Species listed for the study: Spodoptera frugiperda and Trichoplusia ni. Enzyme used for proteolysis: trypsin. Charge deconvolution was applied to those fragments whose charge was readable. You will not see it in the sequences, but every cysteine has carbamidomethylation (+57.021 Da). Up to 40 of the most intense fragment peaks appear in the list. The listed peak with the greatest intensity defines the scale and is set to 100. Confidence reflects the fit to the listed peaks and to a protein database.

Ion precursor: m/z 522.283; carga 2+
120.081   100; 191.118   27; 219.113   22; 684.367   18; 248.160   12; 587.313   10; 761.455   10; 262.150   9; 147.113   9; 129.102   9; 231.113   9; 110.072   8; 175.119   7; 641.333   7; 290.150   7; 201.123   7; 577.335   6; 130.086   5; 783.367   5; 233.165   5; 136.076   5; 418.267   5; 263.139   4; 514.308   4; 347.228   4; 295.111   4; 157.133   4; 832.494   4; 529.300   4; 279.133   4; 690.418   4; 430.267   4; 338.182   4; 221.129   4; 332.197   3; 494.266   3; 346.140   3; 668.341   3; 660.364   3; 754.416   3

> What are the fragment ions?
mz,ion
120.081,imm F
129.102,y1-H2O
130.086,y1-NH3
147.113,y1
191.118,a2
201.123,int. VT
219.113,b2
248.160,y2
290.150,b3
295.111,int. FM(+15.99)
332.197,int. ALF
347.228,y3
430.267,y4-CH4SO
494.266,y4
577.335,y5-CH4SO
641.333,y5
690.418,y6-CH4SO
754.416,y6
761.455,y7-CH4SO
832.494,y8-CH4SO

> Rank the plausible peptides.
1. FAALFM(+15.99)VTK, 99%

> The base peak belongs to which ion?
The ion imm F accounts for m/z 120.081: the immonium ion of phenylalanine.